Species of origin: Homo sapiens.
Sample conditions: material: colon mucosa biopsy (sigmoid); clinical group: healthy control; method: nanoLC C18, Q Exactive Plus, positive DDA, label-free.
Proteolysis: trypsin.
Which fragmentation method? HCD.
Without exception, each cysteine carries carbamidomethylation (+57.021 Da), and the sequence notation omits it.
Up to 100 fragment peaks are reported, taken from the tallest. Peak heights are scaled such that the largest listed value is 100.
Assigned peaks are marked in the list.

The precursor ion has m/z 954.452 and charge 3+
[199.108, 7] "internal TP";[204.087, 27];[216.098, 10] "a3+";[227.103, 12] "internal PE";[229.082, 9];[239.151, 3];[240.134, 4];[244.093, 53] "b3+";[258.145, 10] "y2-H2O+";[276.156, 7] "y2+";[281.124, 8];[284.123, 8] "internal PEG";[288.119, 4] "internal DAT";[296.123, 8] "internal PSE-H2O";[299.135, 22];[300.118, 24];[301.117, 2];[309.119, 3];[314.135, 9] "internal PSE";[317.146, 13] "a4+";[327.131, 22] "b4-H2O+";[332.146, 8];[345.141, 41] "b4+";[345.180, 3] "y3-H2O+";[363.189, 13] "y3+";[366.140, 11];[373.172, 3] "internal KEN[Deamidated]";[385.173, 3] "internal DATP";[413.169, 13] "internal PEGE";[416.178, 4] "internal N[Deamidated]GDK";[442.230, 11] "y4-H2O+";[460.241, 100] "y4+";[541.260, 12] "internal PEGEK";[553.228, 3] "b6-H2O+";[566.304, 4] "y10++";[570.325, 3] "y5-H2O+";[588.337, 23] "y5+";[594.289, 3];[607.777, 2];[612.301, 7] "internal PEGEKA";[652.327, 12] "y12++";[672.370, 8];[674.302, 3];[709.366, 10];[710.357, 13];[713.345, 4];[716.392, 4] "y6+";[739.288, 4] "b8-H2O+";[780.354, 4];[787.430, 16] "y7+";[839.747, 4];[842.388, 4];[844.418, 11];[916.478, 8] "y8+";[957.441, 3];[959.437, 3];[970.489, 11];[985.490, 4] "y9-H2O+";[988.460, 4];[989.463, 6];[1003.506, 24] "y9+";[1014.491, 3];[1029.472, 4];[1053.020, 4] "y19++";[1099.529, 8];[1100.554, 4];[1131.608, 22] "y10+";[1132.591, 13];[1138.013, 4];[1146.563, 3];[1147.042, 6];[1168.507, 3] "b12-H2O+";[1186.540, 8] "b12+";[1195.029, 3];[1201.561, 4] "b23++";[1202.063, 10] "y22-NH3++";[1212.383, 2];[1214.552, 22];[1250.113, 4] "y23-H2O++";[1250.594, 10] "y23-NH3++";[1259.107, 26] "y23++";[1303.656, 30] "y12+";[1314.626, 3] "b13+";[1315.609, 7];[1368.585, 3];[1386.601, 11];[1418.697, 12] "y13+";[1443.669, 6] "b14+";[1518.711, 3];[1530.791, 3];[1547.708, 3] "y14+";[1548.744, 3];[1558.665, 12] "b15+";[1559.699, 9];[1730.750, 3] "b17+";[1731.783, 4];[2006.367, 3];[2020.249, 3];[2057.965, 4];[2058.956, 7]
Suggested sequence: GDATPEGEKATEKEN[Deamidated]GDKSEAQKPSEK (confidence 0.99)
Molecular formula: C116H189N33O51
Matched intensity: 65%
Bond coverage: 16 of 26
Source protein: Hypoxia up-regulated protein 1 (HYOU1, Q9Y4L1)
Residues: 643-669
Precursor neutral mass: 2860.334 Da
Order taken from the database: G1-A3, P5-E8, K9-E12, G16-D17, E26-K27